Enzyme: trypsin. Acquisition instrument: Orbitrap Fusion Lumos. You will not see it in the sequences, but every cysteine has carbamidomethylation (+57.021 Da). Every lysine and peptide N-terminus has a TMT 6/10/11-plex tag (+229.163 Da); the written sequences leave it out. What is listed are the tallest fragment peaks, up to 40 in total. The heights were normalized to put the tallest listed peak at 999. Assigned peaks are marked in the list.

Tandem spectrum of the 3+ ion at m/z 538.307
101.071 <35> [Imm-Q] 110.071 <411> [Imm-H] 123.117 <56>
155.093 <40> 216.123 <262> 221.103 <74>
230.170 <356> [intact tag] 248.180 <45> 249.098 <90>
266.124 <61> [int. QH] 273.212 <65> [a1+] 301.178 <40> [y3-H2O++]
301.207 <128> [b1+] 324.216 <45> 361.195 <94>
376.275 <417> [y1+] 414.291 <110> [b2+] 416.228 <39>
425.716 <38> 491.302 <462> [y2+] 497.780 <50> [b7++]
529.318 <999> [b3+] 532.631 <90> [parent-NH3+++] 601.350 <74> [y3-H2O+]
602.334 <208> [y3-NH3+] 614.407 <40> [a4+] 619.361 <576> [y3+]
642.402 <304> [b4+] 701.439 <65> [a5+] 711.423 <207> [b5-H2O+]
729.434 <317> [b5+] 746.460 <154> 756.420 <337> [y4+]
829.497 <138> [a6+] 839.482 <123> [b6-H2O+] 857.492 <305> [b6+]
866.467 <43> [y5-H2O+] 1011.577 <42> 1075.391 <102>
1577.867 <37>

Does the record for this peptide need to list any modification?
Modifications to report: none.

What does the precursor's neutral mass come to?
Applying (m/z − 1.00728) × 3 yields 1611.899 Da.

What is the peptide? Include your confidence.
ALDLSQHQDK [99%]

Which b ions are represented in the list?
b1, b2, b3, b4, b5, b6 and b7.

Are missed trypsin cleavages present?
There are none.